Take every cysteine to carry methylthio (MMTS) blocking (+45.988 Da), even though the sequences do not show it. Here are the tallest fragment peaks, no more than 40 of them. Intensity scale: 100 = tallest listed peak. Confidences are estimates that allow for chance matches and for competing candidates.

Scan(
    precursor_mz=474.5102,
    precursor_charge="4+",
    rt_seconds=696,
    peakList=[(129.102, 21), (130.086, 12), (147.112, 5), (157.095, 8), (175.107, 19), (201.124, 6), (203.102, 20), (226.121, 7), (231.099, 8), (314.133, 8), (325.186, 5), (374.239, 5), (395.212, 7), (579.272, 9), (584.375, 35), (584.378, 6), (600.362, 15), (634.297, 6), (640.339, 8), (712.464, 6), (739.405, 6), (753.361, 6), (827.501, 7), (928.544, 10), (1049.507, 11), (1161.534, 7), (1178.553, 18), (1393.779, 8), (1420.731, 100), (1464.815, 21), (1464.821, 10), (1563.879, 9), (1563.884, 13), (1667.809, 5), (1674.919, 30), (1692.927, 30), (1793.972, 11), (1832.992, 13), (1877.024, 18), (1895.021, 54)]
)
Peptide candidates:
  TTEVAGHSAITDKPINLK | confident, 99%
Modified residues: none
Chemical formula: C82H139N23O28
Precursor error: -2.3 ppm
Matched intensity: 48%
Bonds covered: 11 of 17
Observed mass: 1894.012 Da
Peak identities: 129.102 -> y1-H2O, 130.086 -> y1-NH3, 147.112 -> y1, 175.107 -> a2, 203.102 -> b2, 314.133 -> b3-H2O, 325.186 -> int(PIN), 374.239 -> y3, 584.378 -> y5, 712.464 -> y6, 827.501 -> y7, 928.544 -> y8, 1393.779 -> y13, 1464.815 -> y14, 1563.884 -> y15, 1674.919 -> y16-H2O, 1692.927 -> y16, 1793.972 -> y17, 1895.021 -> prec

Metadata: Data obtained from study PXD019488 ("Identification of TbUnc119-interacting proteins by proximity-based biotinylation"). The specimen is from Trypanosoma brucei. Streptavidin bead pull-down of biotinylated proteins; TCEP reduction, MMTS alkylation, overnight on-bead trypsin digestion, desalting; Eksigent nanoLC trap-elute chip LC on TripleTOF 5600 in information-dependent acquisition. Recorded for this sample: strain: procyclic form; material: cells; genotype: N-terminal BioID2 fusion of TbUnc119 (3HA-BioID2-TbUnc119), cumate-inducible; treatment: proximity biotinylation bait: TbUnc119; extract: streptavidin affinity-purified biotinylated proteins, on-bead trypsin digest. Peptides were produced with trypsin as the protease. Mass spectrometer used: TripleTOF 5600.